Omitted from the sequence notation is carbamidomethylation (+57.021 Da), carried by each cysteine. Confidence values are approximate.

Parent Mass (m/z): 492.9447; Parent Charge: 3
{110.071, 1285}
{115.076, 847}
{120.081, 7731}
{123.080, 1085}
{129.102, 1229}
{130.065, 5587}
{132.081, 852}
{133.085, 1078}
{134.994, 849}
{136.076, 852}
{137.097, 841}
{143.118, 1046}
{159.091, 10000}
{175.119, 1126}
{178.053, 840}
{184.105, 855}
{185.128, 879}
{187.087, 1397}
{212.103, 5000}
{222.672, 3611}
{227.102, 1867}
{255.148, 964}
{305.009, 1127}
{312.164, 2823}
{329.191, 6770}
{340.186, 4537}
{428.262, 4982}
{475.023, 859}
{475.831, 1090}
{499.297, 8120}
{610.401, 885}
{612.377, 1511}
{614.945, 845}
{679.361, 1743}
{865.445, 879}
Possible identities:
  IPEPELWLAVGPR | 99%
PTMs: none; Precursor mass error: -0.9 ppm; Intensity explained: 54%; Cleavages seen: 7 of 12; Source protein: L-fucose kinase (FCSK, Q8N0W3); Location: 755-767; Species: Homo sapiens; Neutral mass: 1475.812 Da; Order not shown by the fragments: I1-E3, P4-L6, G11-P12
Peak annotations: 159.091 imm W, 499.297 y5, 329.191 y3, 428.262 y4, 340.186 b3, 312.164 y3-NH3, 227.102 internal PE, 679.361 b6, 612.377 y6, 175.119 y1, 255.148 y2-NH3, 185.128 internal LA, 865.445 b7

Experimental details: Sample species: Homo sapiens. The protease here was trypsin. Ions fragmented via HCD.